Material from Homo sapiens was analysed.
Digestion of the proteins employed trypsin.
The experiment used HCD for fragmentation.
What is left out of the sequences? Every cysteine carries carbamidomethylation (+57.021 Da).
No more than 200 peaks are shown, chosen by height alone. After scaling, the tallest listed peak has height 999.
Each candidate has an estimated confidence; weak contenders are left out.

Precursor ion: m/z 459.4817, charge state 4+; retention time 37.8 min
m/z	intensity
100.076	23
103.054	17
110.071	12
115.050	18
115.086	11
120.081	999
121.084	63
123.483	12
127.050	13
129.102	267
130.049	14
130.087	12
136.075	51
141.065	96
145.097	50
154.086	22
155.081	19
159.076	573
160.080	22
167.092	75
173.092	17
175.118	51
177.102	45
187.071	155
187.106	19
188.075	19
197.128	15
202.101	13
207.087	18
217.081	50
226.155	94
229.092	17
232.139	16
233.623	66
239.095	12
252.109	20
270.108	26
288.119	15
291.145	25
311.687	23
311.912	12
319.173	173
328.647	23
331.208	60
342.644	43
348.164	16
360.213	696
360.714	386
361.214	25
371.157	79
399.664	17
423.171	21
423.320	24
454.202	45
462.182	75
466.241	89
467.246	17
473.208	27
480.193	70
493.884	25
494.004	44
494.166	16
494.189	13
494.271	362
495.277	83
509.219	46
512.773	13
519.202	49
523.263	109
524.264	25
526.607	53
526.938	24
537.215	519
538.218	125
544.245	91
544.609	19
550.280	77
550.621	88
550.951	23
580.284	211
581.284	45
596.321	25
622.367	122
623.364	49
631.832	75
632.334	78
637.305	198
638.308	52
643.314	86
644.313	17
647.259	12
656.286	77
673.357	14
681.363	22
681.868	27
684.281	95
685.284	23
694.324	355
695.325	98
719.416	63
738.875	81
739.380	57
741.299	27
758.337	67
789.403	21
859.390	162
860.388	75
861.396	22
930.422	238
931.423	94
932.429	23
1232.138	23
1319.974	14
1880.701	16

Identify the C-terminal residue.
That is arginine (R).

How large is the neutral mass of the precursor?
A neutral mass of 1833.898 Da follows from (m/z − 1.00728) × 4.

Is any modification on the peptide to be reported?
No, none to report.

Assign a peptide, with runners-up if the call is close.
DAATDVASRNDPKYVGR
Match confidence: 99%

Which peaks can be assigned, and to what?
175.118 [y1] | 232.139 [y2] | 331.208 [y3] | 494.271 [y4] | 622.367 [y5] | 311.687 [y5++] | 719.416 [y6] | 360.213 [y6++] | 596.321 [y10++] | 631.832 [y11++] | 681.363 [y12++] | 738.875 [y13++] | 789.403 [y14++] | 526.607 [y14+++] | 550.280 [y15+++] | 187.071 [b2] | 466.241 [y8-NH3++] | 159.076 [a2] | 270.108 [int ATD-H2O] | 288.119 [int ATD] | 473.208 [int SRND] | 136.075 [immonium Y] | 160.080 [a2 M+1] | 188.075 [b2 M+1] | 360.714 [y6++ M+1] | 361.214 [y6++ M+2] | 495.277 [y4 M+1] | 526.938 [y14+++ M+1] | 632.334 [y11++ M+1] | 681.868 [y12++ M+1] | 739.380 [y13++ M+1]

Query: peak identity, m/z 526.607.
Peak m/z 526.607 -> y14+++: the last 14 residues (TDVASRNDPKYVGR), charge 3+.

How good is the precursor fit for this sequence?
The computed m/z is 459.4815; the error is therefore +0.4 ppm.